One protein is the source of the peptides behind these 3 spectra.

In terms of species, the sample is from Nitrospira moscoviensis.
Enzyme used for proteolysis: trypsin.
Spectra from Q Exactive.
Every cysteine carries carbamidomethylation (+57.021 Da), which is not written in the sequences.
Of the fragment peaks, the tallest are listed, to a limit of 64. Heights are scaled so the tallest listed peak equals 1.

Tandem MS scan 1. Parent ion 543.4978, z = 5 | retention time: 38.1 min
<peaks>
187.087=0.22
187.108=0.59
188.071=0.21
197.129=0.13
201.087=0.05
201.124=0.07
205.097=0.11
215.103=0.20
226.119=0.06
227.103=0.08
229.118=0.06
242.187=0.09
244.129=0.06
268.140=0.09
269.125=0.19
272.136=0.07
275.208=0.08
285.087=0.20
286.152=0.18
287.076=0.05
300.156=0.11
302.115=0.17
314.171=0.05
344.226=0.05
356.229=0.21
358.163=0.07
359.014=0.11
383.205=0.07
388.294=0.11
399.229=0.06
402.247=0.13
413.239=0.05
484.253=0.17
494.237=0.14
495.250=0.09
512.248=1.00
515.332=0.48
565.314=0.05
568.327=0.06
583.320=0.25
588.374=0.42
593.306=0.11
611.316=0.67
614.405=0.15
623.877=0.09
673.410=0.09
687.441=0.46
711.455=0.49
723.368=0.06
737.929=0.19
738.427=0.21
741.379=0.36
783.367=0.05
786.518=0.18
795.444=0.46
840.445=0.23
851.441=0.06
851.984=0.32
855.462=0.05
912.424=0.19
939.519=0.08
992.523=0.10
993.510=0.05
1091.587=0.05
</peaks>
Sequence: ERPEVWDVLDEVIREHPVLLNR
Estimated probability: 99%
Fragment annotation: int(DV-CO) at 187.108; int(PV) at 197.129; int(EV-CO) at 201.124; int(DV) at 215.103; int(PE) at 227.103; int(EV) at 229.118; b2-H2O at 268.140; b2-NH3 at 269.125; y2-NH3 at 272.136; b2 at 286.152; int(WD) at 302.115; y6++ at 356.229; int(LDE) at 358.163; b3 at 383.205; y3 at 402.247; a4 at 484.253; b4-H2O at 494.237; b4 at 512.248; y4 at 515.332; y14+++ at 568.327; a5 at 583.320; b5-H2O at 593.306; b5 at 611.316; y5 at 614.405; y10++ at 623.877; y11++ at 673.410; y6 at 711.455; y12++ at 737.929; y12++ 13C at 738.427; y13++ at 795.444; y14++ at 851.984; b7 at 912.424

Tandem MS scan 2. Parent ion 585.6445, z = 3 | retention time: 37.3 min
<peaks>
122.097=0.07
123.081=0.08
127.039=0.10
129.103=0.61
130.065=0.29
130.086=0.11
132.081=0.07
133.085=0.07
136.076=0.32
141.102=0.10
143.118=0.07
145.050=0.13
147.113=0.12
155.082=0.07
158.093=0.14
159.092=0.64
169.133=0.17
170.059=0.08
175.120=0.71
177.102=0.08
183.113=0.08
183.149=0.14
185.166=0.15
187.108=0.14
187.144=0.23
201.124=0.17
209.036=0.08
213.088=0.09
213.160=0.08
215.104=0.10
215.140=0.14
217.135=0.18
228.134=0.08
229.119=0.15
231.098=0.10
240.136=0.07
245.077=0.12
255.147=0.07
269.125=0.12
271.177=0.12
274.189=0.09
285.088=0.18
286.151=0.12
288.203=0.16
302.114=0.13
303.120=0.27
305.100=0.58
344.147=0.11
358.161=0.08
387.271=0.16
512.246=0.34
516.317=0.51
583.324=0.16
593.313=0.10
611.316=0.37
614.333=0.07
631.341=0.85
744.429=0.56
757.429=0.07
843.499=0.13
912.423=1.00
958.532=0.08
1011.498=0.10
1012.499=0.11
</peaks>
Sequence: ERPEVWDVLDEVIR
Estimated probability: 99%
Fragment annotation: y1-NH3 at 158.093; W immonium at 159.092; y1 at 175.120; int(VL-CO) at 185.166; int(DV-CO) at 187.108; int(EV-CO) at 201.124; int(VL) at 213.160; int(DV) at 215.104; int(EV) at 229.119; int(DE) at 245.077; b2-NH3 at 269.125; y2-NH3 at 271.177; b2 at 286.151; y2 at 288.203; int(WD) at 302.114; int(DEV) at 344.147; int(LDE) at 358.161; y3 at 387.271; b4 at 512.246; y4 at 516.317; a5 at 583.324; b5-H2O at 593.313; b5 at 611.316; y5 at 631.341; y6 at 744.429; y7 at 843.499; b7 at 912.423; y8 at 958.532; b8 at 1011.498; b8 13C at 1012.499

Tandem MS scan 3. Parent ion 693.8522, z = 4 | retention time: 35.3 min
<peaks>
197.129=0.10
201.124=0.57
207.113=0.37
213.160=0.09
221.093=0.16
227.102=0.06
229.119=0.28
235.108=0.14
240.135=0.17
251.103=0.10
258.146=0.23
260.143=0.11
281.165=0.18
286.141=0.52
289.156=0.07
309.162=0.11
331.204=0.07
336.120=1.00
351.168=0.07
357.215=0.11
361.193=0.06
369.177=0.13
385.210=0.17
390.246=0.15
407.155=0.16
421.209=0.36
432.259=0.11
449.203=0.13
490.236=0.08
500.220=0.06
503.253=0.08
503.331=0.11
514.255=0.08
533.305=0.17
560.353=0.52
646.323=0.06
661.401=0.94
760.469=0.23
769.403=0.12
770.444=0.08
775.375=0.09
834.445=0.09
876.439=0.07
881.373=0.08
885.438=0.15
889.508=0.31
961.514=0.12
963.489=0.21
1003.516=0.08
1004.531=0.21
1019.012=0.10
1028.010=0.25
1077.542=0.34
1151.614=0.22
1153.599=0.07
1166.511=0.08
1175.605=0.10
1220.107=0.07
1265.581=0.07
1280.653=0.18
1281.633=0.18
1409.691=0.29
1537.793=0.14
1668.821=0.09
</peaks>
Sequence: VAYGDIVEGVTMKEEFDEVTGLSRK
Estimated probability: 99%
Fragment annotation: int(VT) at 201.124; int(AY-CO) at 207.113; int(IV) at 213.160; int(YG) at 221.093; int(DI) at 229.119; int(AY) at 235.108; int(KE-H2O) at 240.135; int(KE) at 258.146; int(MK) at 260.143; int(GDI) at 286.141; y6++ at 331.204; int(YGD) at 336.120; int(TMK) at 361.193; int(GDIV) at 385.210; y3 at 390.246; int(AYGD) at 407.155; int(YGDI) at 449.203; int(TMKE) at 490.236; y4 at 503.331; y5 at 560.353; y6 at 661.401; y7 at 760.469; y13++ at 769.403; y15-H2O++ at 876.439; y15++ at 885.438; y8 at 889.508; y17++ at 963.489; b10 at 1003.516; y9 at 1004.531; y18-H2O++ at 1019.012; y18++ at 1028.010; y19++ at 1077.542; y10 at 1151.614; y22++ at 1220.107; y11 at 1280.653; y12 at 1409.691; y13 at 1537.793; y14 at 1668.821

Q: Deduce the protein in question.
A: DNA-directed RNA polymerase subunit beta' (rpoC, A0A0K2G9J9).

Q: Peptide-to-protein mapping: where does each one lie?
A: ERPEVWDVLDEVIR (405-418), ERPEVWDVLDEVIREHPVLLNR (405-426), VAYGDIVEGVTMKEEFDEVTGLSRK (1029-1053).

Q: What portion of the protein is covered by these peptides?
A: The peptides include 47 of the 1395 residues of the protein (3%).